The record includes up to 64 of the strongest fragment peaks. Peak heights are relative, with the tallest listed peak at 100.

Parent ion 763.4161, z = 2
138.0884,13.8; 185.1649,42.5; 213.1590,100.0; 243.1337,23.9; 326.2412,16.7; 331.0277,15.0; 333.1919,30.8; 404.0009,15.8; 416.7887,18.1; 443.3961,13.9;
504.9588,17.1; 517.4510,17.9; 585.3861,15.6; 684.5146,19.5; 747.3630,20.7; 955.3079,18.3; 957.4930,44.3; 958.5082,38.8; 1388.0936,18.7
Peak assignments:
y2: 333.1919
y6: 747.3630
y8: 957.4930
b2: 213.1590
b3: 326.2412
a2: 185.1649
int(LE): 243.1337
Interpretation: LVLENPIGLEDWK (0.90)
Modifications: none
Chemical formula: C71H112N16O21
Precursor mass error: -0.8 ppm
Explained intensity: 56%
Cleavages seen: 5 of 12
Observed mass: 1524.818 Da

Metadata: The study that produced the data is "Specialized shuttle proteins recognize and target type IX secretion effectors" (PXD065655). This one is from Flavobacterium johnsoniae. Proteolysis: trypsin. Instrument: Q Exactive Plus. The software merged each recognised isotope cluster into one peak at charge 1.